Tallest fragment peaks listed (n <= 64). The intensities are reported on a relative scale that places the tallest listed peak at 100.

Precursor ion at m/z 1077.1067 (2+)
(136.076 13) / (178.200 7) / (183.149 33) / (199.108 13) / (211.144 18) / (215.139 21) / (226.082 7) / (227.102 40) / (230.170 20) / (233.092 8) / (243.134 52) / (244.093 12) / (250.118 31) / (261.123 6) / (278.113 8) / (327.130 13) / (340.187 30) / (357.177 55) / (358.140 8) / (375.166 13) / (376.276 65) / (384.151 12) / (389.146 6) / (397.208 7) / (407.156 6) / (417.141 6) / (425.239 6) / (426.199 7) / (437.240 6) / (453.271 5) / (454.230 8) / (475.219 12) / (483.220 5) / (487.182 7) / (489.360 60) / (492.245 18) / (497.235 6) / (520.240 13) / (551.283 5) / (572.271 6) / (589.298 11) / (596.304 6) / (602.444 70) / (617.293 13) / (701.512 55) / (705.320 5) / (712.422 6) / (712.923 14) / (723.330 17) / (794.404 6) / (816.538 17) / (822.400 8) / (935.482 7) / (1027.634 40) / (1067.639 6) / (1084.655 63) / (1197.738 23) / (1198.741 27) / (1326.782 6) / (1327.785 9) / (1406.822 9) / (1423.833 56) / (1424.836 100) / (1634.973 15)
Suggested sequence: LENYPIPELGPNDVLLK[TMT6plex]
Conf.: 99%
Elemental formula: C97[13C]4H162N21[15N]O29
Calculated monoisotopic mass: 2152.1983 Da
Bond coverage: 14 of 16
Source protein: Sorbitol dehydrogenase (Sord, Q64442)
Taxon: Mus musculus
Order not fixed by the main ion series: L1-E2, P11-N12
Peak annotations:
immonium Y 136.076
internal PI-CO 183.149
internal PE-CO 199.108
internal PI 211.144
a_2 215.139
internal EN-H2O 226.082
internal PE 227.102
cleaved tag 230.170
b_2 243.134
internal EN 244.093
internal NY-CO 250.118
internal YP 261.123
internal NY 278.113
internal PND 327.130
internal IPE 340.187
b_3 357.177
internal NYP 375.166
y_1 376.276
internal GPND 384.151
internal ENY-H2O 389.146
internal PELG 397.208
internal ENY 407.156
internal PNDV 426.199
internal PIPE 437.240
internal IPEL 453.271
y_2 489.360
a_4 492.245
b_4 520.240
a_5 589.298
y_3 602.444
b_5 617.293
y_4 701.512
y_11++ 712.422
y_5 816.538
y_7 1027.634
y_8-NH3 1067.639
y_8 1084.655
y_9 1197.738
y_9 iso1 1198.741
y_10 1326.782
y_10 iso1 1327.785
y_11 1423.833

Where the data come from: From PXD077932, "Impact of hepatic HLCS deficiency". Sample source (organism): Mus musculus. The digesting enzyme was trypsin. The instrument was Orbitrap Fusion Lumos, and the fragmentation method was HCD.